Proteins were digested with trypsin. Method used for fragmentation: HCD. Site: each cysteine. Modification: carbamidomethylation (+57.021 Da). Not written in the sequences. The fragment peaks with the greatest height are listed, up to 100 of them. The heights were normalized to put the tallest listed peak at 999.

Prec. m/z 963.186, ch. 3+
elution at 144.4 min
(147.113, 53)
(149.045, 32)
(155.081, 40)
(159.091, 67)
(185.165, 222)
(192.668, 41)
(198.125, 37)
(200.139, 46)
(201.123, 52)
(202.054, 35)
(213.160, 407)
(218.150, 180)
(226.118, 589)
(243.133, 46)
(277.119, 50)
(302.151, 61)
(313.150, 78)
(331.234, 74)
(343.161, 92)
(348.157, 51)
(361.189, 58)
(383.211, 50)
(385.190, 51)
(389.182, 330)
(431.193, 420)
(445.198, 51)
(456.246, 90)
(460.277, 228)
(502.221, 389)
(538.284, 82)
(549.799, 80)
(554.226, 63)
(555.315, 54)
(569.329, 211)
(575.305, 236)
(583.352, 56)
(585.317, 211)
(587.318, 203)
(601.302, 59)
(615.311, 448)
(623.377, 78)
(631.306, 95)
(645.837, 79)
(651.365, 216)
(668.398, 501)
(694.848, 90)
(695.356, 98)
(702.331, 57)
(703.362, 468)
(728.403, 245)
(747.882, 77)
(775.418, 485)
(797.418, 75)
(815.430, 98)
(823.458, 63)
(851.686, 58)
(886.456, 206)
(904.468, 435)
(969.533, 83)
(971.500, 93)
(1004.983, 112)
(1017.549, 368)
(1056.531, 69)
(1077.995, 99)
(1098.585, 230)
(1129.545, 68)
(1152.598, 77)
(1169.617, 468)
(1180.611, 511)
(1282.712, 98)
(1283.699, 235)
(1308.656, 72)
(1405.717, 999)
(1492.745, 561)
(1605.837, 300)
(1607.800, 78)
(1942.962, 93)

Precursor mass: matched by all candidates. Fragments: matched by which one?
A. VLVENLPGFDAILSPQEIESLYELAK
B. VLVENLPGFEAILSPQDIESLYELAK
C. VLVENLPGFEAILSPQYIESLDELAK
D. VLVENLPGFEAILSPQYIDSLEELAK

C
Matching b and y ions: 9 for A, 18 for B, 21 for C and 19 for D.

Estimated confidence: confident
Identified fragments: y1 = 147.11; y2 = 218.15; y3 = 331.23; y4 = 460.28; y5 = 575.31; y7 = 775.42; y8 = 904.47; y9 = 1017.55; y10 = 1180.61; y11 = 1308.66; y12 = 1405.72; y12^2 = 703.36; y13 = 1492.75; y14 = 1605.84; b2 = 213.16; b5 = 555.32; b6 = 668.40; b9 = 969.53; b10 = 1098.59; b11 = 1169.62; b12 = 1282.71; y2-H2O = 200.14; y2-NH3 = 201.12; y8-H2O = 886.46; y11-H2O^2 = 645.84; y12-NH3^2 = 694.85; b5-NH3 = 538.28; b6-NH3 = 651.37; b11-NH3 = 1152.60; a2 = 185.17; int PG = 155.08; int PQ-CO = 198.13; int PQ = 226.12; int IE = 243.13; int FE = 277.12; int PGF = 302.15; int SPQ = 313.15; int VEN = 343.16; int FEA = 348.16; int PQY = 389.18; int PGFE = 431.19; int LVEN = 456.25; int PGFEAI = 615.31; int PQYIE = 631.31; y12-NH3^2 isotope = 695.36